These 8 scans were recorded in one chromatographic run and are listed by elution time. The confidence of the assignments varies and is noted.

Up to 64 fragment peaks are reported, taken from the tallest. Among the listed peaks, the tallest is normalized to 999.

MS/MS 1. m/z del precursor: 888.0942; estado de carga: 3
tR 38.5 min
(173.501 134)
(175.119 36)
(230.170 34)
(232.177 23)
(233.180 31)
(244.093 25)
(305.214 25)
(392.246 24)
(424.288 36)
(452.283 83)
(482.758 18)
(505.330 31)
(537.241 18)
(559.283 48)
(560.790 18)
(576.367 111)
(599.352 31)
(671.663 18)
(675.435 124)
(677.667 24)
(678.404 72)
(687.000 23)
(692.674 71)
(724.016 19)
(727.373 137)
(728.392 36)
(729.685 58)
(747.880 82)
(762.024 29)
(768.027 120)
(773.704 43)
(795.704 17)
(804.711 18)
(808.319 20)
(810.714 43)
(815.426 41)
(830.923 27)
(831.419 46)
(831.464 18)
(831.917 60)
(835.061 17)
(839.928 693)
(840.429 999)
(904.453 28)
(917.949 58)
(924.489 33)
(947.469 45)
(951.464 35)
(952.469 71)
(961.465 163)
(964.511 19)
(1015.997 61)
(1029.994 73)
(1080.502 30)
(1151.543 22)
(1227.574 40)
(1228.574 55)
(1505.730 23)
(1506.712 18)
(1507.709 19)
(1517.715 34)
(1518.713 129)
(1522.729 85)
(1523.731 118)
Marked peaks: 392.246 (b1 +(tmtpro)-S), 505.330 (b2 +L), 576.367 (b3 +A), 675.435 (b4 +V), 964.511 (b6 +C(cam)E), 747.880 (b11++), 917.949 (b15++), 961.465 (b16++ +S), 1029.994 (b17++ +H), 1151.543 (b19++ +QD), 952.469 (b16-H2O++), 305.214 (whole tag)
Possible peptides:
1. (tmtpro)-SLAVC(cam)EESSARPGGESHQDQTL (prob. 90%)
Mods: a TMTpro tag on the N-terminus and carbamidomethylation on C5 | Precursor mass error: -0.7 ppm | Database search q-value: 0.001

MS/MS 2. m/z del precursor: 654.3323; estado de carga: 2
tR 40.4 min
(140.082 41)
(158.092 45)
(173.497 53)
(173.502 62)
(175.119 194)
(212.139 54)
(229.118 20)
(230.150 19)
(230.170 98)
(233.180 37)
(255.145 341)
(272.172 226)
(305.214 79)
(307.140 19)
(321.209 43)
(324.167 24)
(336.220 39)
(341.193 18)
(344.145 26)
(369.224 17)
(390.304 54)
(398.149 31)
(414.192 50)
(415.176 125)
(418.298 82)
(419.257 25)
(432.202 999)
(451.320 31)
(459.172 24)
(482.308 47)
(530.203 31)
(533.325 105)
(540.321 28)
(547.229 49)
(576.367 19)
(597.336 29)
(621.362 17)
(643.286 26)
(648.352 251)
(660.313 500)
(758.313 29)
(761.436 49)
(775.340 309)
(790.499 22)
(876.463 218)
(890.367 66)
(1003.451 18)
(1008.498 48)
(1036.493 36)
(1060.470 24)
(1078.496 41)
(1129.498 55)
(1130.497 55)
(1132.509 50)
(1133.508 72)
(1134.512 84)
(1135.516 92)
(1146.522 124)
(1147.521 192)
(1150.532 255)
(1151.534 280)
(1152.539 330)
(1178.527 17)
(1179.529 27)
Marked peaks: 175.119 (y1 +R), 272.172 (y2 +P), 432.202 (y3 +C(cam)), 547.229 (y4 +D), 660.313 (y5 +L), 775.340 (y6 +D), 890.367 (y7 +D), 418.298 (b1 +(tmtpro)-L), 533.325 (b2 +D), 648.352 (b3 +D), 761.436 (b4 +L), 876.463 (b5 +D), 1036.493 (b6 +C(cam)), 158.092 (y1-NH3), 255.145 (y2-NH3), 414.192 (y3-H2O), 415.176 (y3-NH3), 530.203 (y4-NH3), 643.286 (y5-NH3), 758.313 (y6-NH3), 390.304 (a1), 1008.498 (a6), 229.118 (internal DL), 344.145 (internal DDL), 459.172 (internal DDLD), 305.214 (whole tag)
Possible peptides:
1. (tmtpro)-LDDLDC(cam)PR (prob. 99%)
Mods: a TMTpro tag on the N-terminus and carbamidomethylation on C6 | Precursor mass error: -0.9 ppm | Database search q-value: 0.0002

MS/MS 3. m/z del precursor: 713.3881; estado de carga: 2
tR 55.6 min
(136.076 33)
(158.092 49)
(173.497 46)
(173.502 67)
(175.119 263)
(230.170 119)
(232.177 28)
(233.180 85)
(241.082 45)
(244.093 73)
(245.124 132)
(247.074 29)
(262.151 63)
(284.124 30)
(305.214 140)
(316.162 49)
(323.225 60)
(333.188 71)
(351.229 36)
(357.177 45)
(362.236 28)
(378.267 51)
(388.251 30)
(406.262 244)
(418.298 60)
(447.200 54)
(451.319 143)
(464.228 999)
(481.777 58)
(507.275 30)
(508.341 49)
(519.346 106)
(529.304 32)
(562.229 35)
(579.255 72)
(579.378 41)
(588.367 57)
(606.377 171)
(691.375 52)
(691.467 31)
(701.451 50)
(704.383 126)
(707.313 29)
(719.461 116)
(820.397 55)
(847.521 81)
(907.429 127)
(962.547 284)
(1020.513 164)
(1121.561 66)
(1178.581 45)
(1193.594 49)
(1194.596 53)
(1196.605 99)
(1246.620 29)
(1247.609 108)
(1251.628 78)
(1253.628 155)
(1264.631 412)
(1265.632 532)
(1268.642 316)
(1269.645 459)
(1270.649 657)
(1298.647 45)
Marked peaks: 175.119 (y1 +R), 262.151 (y2 +S), 820.397 (y7), 907.429 (y8 +S), 1020.513 (y9 +L), 406.262 (b1 +(tmtpro)-T), 519.346 (b2 +L), 606.377 (b3 +S), 158.092 (y1-NH3), 245.124 (y2-NH3), 588.367 (b3-H2O), 378.267 (a1), 704.383 (prec-H2O++), 305.214 (whole tag)
Possible peptides:
1. (tmtpro)-TLSVEC(cam)LGSR (prob. 75%)
2. other (prob. 25%)

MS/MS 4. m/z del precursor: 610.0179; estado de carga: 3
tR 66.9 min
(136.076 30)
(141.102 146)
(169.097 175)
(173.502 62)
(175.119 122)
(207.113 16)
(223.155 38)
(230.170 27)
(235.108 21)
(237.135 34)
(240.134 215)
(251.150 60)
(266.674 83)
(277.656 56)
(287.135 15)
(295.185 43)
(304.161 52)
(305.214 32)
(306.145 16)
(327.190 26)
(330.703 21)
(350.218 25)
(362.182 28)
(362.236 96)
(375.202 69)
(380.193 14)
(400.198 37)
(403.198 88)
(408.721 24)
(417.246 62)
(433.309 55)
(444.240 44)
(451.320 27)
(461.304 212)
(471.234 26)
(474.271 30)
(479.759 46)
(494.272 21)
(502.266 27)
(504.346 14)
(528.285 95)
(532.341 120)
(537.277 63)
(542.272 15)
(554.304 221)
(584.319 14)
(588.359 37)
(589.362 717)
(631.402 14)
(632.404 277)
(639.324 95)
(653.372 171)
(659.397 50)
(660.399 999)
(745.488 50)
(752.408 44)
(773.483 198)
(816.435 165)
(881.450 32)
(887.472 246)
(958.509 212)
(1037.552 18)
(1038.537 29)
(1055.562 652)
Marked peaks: 175.119 (y1 +R), 304.161 (y2 +E), 417.246 (y3 +I), 554.304 (y4 +H), 277.656 (y4++), 653.372 (y5 +V), 327.190 (y5++), 816.435 (y6 +Y), 408.721 (y6++), 887.472 (y7 +A), 444.240 (y7++), 958.509 (y8 +A), 479.759 (y8++), 1055.562 (y9 +P), 528.285 (y9++), 362.236 (b1 +(tmtpro)-G), 461.304 (b2 +V), 532.341 (b3 +A), 589.362 (b4 +G), 660.399 (b5 +A), 773.483 (b6 +I), 287.135 (y2-NH3), 537.277 (y4-NH3), 1037.552 (y9-H2O), 1038.537 (y9-NH3), 433.309 (a2), 504.346 (a3), 632.404 (a5), 745.488 (a6), 141.102 (internal PA-CO), 169.097 (internal PA), 207.113 (internal AY-CO), 223.155 (internal HI-CO), 235.108 (internal AY), 237.135 (internal VH), 240.134 (internal PAA), 251.150 (internal HI), 306.145 (internal AAY), 350.218 (internal VHI), 362.182 (internal HIE-H2O), 380.193 (internal HIE), 400.198 (internal YVH), 403.198 (internal PAAY), 471.234 (internal AYVH), 502.266 (internal PAAYV), 639.324 (internal PAAYVH), 136.076 (immonium Y), 305.214 (whole tag)
Possible peptides:
1. (tmtpro)-GVAGAIPAAYVHIER (prob. 99%)
Mods: a TMTpro tag on the N-terminus | Precursor mass error: -0.5 ppm | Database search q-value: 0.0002

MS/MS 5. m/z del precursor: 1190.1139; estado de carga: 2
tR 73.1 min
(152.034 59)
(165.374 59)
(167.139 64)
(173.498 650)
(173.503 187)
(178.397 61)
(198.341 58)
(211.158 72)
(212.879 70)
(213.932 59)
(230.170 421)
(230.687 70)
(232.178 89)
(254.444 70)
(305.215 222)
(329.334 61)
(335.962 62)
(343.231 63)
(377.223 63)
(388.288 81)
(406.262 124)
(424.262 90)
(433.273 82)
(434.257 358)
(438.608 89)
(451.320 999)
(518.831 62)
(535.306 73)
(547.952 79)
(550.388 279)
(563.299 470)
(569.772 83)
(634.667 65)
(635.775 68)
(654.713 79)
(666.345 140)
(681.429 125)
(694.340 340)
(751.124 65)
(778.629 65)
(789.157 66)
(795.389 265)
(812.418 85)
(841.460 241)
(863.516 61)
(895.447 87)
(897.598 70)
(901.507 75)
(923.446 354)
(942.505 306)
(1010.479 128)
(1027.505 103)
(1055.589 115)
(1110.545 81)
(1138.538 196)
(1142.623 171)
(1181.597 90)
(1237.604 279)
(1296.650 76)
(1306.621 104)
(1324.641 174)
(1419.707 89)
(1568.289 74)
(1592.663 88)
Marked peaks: 451.320 (y1 +K(tmtpro)), 550.388 (y2 +V), 681.429 (y3 +M), 841.460 (y4 +C(cam)), 942.505 (y5 +T), 1055.589 (y6 +I), 1142.623 (y7 +S), 434.257 (b1 +(tmtpro)-E), 563.299 (b2 +E), 694.340 (b3 +M), 795.389 (b4 +T), 923.446 (b5 +Q), 1010.479 (b6 +S), 1138.538 (b7 +Q), 1237.604 (b8 +V), 1324.641 (b9 +S), 1306.621 (b9-H2O), 1419.707 (b10-H2O), 406.262 (a1), 535.306 (a2), 666.345 (a3), 895.447 (a5), 1110.545 (a7), 1296.650 (a9), 1181.597 (prec-NH3++), 305.215 (whole tag)
Possible peptides:
1. (tmtpro)-EEMTQSQVSITC(cam)MVK(tmtpro) (prob. 99%)
Mods: a TMTpro tag on the N-terminus, carbamidomethylation on C12 and a TMTpro tag on K15 | Precursor mass error: -0.4 ppm | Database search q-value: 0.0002

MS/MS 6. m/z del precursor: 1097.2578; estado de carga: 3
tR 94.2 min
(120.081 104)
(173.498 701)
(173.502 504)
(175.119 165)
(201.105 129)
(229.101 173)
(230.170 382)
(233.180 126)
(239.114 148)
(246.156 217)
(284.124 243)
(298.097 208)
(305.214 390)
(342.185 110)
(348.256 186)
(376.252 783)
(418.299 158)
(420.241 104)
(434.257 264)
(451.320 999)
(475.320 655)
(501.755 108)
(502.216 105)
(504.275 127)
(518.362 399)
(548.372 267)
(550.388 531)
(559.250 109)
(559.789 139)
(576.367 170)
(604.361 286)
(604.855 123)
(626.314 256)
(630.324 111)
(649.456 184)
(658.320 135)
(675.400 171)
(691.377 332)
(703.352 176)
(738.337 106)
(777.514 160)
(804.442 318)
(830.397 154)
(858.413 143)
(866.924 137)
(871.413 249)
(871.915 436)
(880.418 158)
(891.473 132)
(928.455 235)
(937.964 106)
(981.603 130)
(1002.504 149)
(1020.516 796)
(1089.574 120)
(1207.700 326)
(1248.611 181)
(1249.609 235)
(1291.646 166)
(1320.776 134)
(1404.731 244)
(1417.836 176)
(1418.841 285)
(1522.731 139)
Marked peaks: 451.320 (y1 +K(tmtpro)), 550.388 (y2 +V), 649.456 (y3 +V), 777.514 (y4 +Q), 981.603 (y6 +GF), 1207.700 (y8 +PE), 1320.776 (y9 +L), 1417.836 (y10 +P), 434.257 (b1 +(tmtpro)-E), 604.361 (b3 +GL), 675.400 (b4 +A), 804.442 (b5 +E), 891.473 (b6 +S), 1020.516 (b7 +E), 1248.611 (b9 +PM), 880.418 (b13++), 1002.504 (b7-H2O), 871.413 (b13-H2O++), 576.367 (a3), 284.124 (internal PEG), 342.185 (internal PMI), 502.216 (internal PMIC(cam)), 559.250 (internal PEGFQ), 658.320 (internal PEGFQV), 120.081 (immonium F), 305.214 (whole tag), 871.915 (b13-H2O++ 13C), 1249.609 (b9 13C), 1418.841 (y10 13C)
Possible peptides:
1. (tmtpro)-EGLAESEPMIC(cam)HTLPLPEGFQVVK(tmtpro) (prob. 99%)
Mods: a TMTpro tag on the N-terminus, carbamidomethylation on C11 and a TMTpro tag on K24 | Precursor mass error: +4.0 ppm | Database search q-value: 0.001

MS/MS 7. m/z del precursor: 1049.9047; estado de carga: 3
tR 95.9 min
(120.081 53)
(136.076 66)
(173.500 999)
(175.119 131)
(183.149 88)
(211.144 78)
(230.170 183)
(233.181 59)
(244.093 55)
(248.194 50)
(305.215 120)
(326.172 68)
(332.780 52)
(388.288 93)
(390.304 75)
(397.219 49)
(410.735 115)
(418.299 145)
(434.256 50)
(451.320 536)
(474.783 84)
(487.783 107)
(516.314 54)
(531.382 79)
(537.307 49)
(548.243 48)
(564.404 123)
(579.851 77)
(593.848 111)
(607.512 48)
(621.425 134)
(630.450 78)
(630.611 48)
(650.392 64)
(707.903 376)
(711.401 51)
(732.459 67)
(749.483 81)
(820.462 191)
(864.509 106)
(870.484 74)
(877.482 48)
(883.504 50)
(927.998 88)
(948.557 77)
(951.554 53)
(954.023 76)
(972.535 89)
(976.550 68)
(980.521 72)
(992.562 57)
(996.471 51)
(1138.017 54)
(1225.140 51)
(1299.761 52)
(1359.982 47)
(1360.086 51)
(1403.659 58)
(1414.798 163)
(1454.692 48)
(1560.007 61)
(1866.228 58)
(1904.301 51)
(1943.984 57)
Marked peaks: 451.320 (y1 +K(tmtpro)), 564.404 (y2 +L), 621.425 (y3 +G), 749.483 (y4 +Q), 864.509 (y5 +D), 992.562 (y6 +Q), 820.462 (b4), 410.735 (b4++), 877.482 (b5 +G), 976.550 (b6 +V), 537.307 (b7++ +P), 593.848 (b8++ +L), 1299.761 (b9 +L), 650.392 (b9++), 1414.798 (b10 +D), 707.903 (b10++), 870.484 (b13++ +PID), 927.998 (b14++ +D), 732.459 (y4-NH3), 487.783 (y6-H2O++), 948.557 (a6), 183.149 (internal PL-CO), 211.144 (internal PL), 244.093 (internal QD), 326.172 (internal LDP), 120.081 (immonium F), 305.215 (whole tag)
Possible peptides:
1. (tmtpro)-RFPDGVPLLDPIDDMGIQDQGLK(tmtpro) (prob. 99%)
Mods: a TMTpro tag on the N-terminus and a TMTpro tag on K23 | Precursor mass error: -0.3 ppm | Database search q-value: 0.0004

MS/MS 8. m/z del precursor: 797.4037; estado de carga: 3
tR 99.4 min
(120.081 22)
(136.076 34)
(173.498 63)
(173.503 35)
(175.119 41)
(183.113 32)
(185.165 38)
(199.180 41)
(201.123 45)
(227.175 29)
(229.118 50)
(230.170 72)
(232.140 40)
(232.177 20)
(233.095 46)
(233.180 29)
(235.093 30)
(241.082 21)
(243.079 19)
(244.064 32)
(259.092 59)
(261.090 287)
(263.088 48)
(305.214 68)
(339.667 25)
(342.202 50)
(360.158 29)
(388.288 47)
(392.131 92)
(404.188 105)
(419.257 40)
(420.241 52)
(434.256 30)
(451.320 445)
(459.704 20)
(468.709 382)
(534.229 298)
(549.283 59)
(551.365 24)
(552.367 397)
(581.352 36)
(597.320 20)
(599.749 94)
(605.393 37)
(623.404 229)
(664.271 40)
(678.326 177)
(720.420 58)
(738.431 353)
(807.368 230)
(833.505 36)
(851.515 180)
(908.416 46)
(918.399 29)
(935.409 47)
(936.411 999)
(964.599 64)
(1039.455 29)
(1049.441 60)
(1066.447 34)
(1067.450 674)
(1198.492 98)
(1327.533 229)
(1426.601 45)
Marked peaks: 451.320 (y1 +K(tmtpro)), 552.367 (y2 +T), 623.404 (y3 +A), 738.431 (y4 +D), 851.515 (y5 +L), 964.599 (y6 +L), 420.241 (b1 +(tmtpro)-D), 549.283 (b2 +E), 678.326 (b3 +E), 807.368 (b4 +E), 936.411 (b5 +E), 1067.450 (b6 +M), 1198.492 (b7 +M), 1327.533 (b8 +E), 1426.601 (b9 +V), 605.393 (y3-H2O), 720.420 (y4-H2O), 833.505 (y5-H2O), 918.399 (b5-H2O), 1049.441 (b6-H2O), 908.416 (a5), 1039.455 (a6), 199.180 (internal LL-CO), 201.123 (internal EV-CO), 227.175 (internal LL), 229.118 (internal EV), 233.095 (internal EM-CO), 235.093 (internal MM-CO), 241.082 (internal EE-H2O), 243.079 (internal EM-H2O), 259.092 (internal EE), 261.090 (internal EM), 263.088 (internal MM), 342.202 (internal EVL), 360.158 (internal MEV), 392.131 (internal EMM), 305.214 (whole tag)
Possible peptides:
1. (tmtpro)-DEEEEMMEVLLDATK(tmtpro) (prob. 99%)
Mods: a TMTpro tag on the N-terminus and a TMTpro tag on K15 | Precursor mass error: +0.1 ppm | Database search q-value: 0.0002

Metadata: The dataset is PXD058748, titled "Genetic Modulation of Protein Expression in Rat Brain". The sample derives from Rattus norvegicus. Conditions of this sample: material: whole brain. Proteolysis was carried out with trypsin. The instrument in this experiment was Orbitrap Fusion; ions were fragmented by HCD.